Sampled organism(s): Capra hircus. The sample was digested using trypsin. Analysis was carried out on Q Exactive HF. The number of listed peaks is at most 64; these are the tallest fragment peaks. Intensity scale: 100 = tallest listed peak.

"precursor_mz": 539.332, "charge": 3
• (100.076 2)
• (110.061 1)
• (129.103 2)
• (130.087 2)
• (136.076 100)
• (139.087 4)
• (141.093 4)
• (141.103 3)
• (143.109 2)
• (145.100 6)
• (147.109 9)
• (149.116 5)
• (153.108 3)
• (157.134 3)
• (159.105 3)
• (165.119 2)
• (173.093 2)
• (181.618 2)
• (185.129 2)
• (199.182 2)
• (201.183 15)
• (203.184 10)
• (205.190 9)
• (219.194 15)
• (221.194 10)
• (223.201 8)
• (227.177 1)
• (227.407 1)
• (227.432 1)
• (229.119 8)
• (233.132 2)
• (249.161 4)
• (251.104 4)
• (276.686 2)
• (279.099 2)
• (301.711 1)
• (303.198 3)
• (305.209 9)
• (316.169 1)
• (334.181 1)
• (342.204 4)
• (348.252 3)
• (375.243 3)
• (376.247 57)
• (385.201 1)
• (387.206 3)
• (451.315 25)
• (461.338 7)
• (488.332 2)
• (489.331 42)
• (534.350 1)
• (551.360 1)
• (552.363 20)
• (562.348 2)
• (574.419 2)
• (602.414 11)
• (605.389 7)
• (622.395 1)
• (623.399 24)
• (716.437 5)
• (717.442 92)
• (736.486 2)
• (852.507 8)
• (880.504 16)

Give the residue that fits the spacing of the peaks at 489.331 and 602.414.
Here the gap is 113.083, a match for leucine or isoleucine (L/I) with its residue mass of 113.084.

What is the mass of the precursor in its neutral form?
Applying (m/z − 1.00728) × 3 yields 1614.974 Da.

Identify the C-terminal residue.
The residue is lysine (K).

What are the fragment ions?
m/z 451.315: y1
m/z 552.363: y2
m/z 276.686: y2++
m/z 623.399: y3
m/z 736.486: y4
m/z 376.247: b1
m/z 489.331: b2
m/z 602.414: b3
m/z 717.442: b4
m/z 880.504: b5
m/z 534.350: y2-H2O
m/z 605.389: y3-H2O
m/z 303.198: y3-H2O++
m/z 348.252: a1
m/z 461.338: a2
m/z 574.419: a3
m/z 852.507: a5
m/z 157.134: internal IA-CO
m/z 173.093: internal AT
m/z 185.129: internal IA
m/z 227.177: internal IL
m/z 229.119: internal LN[Deamidated]
m/z 279.099: internal N[Deamidated]Y
m/z 136.076: Y immonium
m/z 305.209: whole tag

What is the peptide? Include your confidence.
[iTRAQ8plex]-AILN[Deamidated]YIATK[iTRAQ8plex], firm